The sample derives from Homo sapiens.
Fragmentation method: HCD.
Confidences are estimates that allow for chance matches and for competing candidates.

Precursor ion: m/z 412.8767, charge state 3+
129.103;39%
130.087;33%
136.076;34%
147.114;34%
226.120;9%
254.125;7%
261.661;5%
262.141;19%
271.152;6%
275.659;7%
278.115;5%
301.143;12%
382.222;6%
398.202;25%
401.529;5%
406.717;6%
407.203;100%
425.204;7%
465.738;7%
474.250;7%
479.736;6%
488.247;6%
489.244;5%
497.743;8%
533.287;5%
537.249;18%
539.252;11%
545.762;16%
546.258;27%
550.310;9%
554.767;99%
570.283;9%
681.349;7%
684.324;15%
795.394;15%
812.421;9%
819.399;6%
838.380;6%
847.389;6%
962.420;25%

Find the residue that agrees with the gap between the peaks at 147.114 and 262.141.
Spacing 115.027 -> aspartate (D), residue mass 115.027.

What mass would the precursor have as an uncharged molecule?
Result 1235.608 Da; calc: (m/z − 1.00728) × 3.

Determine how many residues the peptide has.
It has 10 residues.

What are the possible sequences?
KNRPAMNYDK [very strong]

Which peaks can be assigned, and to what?
147.11 (y1 +K), 262.14 (y2 +D), 425.20 (y3 +Y), 539.25 (y4 +N), 838.38 (y7 +PAM), 497.74 (y8(2+) +R), 554.77 (y9(2+) +N), 812.42 (b7), 406.72 (b7(2+)), 488.25 (b8(2+) +Y), 545.76 (b9(2+) +D), 129.10 (y1-H2O), 130.09 (y1-NH3), 546.26 (y9-NH3(2+)), 226.12 (b2-NH3), 382.22 (b3-NH3), 550.31 (b5-NH3), 275.66 (b5-NH3(2+)), 681.35 (b6-NH3), 795.39 (b7-NH3), 398.20 (b7-NH3(2+)), 479.74 (b8-NH3(2+)), 537.25 (b9-NH3(2+)), 407.20 (precursor-NH3(3+)), 271.15 (internal NR), 278.12 (internal NY), 136.08 (Y immonium)

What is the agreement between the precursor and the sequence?
The computed m/z is 412.8766; the error is therefore +0.1 ppm.

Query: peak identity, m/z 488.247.
m/z 488.247 is labelled b8(2+), which refers to the first 8 residues (KNRPAMNY), charge 2+.

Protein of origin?
ETS translocation variant 4 (ETV4, P43268), residues 385 to 394 (not unique: other genes encoding it, 3).